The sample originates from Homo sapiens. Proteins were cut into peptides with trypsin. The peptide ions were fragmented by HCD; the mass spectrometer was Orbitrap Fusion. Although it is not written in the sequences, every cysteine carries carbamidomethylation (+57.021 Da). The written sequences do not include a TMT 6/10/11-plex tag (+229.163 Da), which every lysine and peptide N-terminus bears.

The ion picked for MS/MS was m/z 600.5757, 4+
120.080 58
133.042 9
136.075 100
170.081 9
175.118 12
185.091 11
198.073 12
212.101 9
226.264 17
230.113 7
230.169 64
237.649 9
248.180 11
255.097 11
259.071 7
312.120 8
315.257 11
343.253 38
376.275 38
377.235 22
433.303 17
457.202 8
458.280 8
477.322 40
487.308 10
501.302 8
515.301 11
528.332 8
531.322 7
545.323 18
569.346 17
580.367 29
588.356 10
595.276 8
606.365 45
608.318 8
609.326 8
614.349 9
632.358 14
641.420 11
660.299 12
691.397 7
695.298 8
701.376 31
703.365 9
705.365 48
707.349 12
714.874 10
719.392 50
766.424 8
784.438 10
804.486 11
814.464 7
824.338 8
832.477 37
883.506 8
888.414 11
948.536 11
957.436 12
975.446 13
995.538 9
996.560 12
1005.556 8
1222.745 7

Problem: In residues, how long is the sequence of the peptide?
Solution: Its length is 18 residues.

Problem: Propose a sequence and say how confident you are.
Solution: FPASSLYPSGSQTQIETK
Estimated confidence: very high
Alternative assignments: none close

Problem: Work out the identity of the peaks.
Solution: 120.080 [F immonium] | 136.075 [Y immonium] | 185.091 [int. PS] | 212.101 [int. QT-H2O] | 230.113 [int. QT] | 230.169 [whole tag] | 376.275 [y1] | 377.235 [b1] | 457.202 [int. PSGSQ] | 477.322 [y2] | 545.323 [b3] | 588.356 [y3-H2O] | 606.365 [y3] | 614.349 [b4-H2O] | 632.358 [b4] | 691.397 [a5] | 701.376 [b5-H2O] | 719.392 [b5] | 814.464 [b6-H2O] | 832.477 [b6] | 995.538 [b7]

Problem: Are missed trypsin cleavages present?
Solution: No site was missed.

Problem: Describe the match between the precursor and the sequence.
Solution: That is an error of -2.0 ppm, since the calculated m/z is 600.5769.

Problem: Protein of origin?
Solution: Dystonin (DST, Q03001), residues 7124 to 7141.

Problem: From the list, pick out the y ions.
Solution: y1, y2 and y3.